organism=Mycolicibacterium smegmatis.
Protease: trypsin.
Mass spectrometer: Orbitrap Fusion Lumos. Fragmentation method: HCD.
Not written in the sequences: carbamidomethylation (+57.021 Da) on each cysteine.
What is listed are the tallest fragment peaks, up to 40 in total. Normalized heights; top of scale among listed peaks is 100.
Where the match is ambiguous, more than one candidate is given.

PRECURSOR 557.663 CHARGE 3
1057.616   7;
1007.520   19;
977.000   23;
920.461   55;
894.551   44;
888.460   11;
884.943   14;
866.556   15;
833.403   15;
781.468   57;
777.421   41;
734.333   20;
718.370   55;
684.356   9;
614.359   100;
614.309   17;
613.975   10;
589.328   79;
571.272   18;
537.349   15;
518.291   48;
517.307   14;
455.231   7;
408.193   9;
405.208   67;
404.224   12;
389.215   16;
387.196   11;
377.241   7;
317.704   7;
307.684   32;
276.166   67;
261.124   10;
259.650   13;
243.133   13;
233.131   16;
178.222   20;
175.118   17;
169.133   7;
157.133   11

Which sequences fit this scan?
LARPVPFIYPLQTR, almost certain

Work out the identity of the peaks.
157.133: a2 | 175.118: y1 | 261.124: YP internal | 276.166: y2 | 307.684: y5^2 | 317.704: b6^2 | 387.196: y3-17 | 389.215: y6^2 | 404.224: y3 | 517.307: y4 | 537.349: b5 | 614.359: y5 | 777.421: y6 | 781.468: b7 | 866.556: a8 | 894.551: b8 | 1057.616: b9

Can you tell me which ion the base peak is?
Identity of m/z 614.359: y5 - the last 5 residues (PLQTR), charge 1+.

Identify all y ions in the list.
y1, y2, y3, y4, y5 and y6.

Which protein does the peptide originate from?
Glycerol-3-phosphate dehydrogenase (MSMEG_6761, A0R730), residues 103 to 116 (shared; other genes: 1).

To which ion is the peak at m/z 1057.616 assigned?
The peak at m/z 1057.616 is b9: the first 9 residues (LARPVPFIY), charge 1+.